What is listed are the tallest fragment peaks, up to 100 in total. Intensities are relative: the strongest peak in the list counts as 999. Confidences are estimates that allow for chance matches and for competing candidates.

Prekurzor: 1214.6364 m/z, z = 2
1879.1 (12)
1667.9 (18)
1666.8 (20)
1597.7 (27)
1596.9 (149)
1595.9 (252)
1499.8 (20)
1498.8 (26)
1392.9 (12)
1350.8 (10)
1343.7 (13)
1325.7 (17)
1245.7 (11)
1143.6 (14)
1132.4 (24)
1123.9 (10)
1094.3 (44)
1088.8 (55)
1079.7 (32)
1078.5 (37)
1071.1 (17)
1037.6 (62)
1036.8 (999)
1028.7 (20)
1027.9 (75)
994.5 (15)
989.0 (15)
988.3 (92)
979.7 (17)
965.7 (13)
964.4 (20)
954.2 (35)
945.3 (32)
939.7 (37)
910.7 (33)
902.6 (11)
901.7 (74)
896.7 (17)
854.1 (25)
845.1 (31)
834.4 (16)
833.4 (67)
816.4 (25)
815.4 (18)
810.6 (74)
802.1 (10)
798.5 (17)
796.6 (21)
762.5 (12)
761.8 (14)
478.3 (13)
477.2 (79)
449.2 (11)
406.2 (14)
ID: QLDPPPNAPPPLINHFGGISISF [confident]
Modified residues: none | Chemical formula: C114H170N28O31 | Monoisotopic mass: 2427.2587 Da | Error: -0.2 ppm | Share of listed intensity explained: 64% | Bond coverage: 8 of 22 | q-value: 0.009 | Protein match: Lipoprotein (MXAN_2710, Q1D8U6) | Residues: 407-429 | Observed mass: 2427.258 Da | Peptide ends: one end was not made by the enzyme | Order not shown by the fragments: Q1-L2, P6-A8, P10-I13, H15-F23
Interpreted peaks:
815.4: b8-H2O+
816.4: b8-NH3+
833.4: b8+
834.4: b8+ 13C
939.7: y18++
964.4: y9+
988.3: y19++
1036.8: y20++
1078.5: y10+
1094.3: y21++
1498.8: y14+
1499.8: y14+ 13C
1595.9: y15+
1596.9: y15+ 13C

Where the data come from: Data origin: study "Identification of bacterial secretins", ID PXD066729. Recorded for this sample: material: cell envelope. Digestion: trypsin. Acquisition details: instrument LTQ Orbitrap Elite, fragmentation CID. Fragment m/z values are accurate only to about 0.5.